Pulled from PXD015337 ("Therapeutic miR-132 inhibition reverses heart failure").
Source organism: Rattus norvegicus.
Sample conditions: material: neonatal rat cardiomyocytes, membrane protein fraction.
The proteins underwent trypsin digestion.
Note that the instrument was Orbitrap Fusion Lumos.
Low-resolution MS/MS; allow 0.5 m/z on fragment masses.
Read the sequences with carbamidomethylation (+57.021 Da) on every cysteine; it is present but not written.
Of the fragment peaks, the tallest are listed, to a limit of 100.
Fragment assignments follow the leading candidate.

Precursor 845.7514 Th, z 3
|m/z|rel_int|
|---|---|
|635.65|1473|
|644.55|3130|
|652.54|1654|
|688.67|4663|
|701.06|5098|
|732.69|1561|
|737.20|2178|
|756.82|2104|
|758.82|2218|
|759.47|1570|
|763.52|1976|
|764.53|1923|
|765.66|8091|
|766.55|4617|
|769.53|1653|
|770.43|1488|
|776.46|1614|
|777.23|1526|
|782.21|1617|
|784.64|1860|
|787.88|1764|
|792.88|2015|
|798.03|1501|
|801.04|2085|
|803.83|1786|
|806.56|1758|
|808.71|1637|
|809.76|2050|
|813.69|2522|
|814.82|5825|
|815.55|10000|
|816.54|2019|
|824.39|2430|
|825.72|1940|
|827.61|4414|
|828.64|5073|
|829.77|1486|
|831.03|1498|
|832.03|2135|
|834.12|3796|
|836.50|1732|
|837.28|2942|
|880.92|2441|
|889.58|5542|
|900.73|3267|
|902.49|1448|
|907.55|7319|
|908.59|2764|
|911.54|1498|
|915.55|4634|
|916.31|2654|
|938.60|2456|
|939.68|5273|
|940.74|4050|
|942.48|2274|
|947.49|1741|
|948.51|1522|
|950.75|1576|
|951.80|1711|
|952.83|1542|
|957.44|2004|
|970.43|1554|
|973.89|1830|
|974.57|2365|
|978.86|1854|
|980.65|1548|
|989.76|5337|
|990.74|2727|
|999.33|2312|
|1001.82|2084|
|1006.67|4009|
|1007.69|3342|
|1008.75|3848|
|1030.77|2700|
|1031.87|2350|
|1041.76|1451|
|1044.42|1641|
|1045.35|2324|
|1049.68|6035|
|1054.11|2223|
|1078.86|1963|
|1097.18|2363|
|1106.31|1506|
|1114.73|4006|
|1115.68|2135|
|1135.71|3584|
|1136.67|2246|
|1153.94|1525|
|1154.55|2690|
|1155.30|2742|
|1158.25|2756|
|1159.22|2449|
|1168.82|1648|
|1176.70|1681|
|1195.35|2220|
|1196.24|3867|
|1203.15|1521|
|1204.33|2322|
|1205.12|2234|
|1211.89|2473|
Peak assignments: 765.66 b12 2+, 907.55 y8, 814.82 b13 2+, 701.06 b11 2+, 1006.67 y9, 1135.71 y10, 644.55 b10 2+, 908.59 y8 13C, 1204.33 y20 2+, 1136.67 y10 13C, 1195.35 b20 2+ or y20-H2O 2+, 763.52 y6, 951.80 b16 2+, 1168.82 y19 2+, 776.46 b6
Top hit: KAYWQVHMDQLEVGSELTLCK
Confidence: very strong
Mods: only the fixed ones | Precursor error: +1.0 ppm | Bond coverage: 9 of 20 | Source protein: Cathepsin D (Ctsd, P24268) | Position in protein: 262-282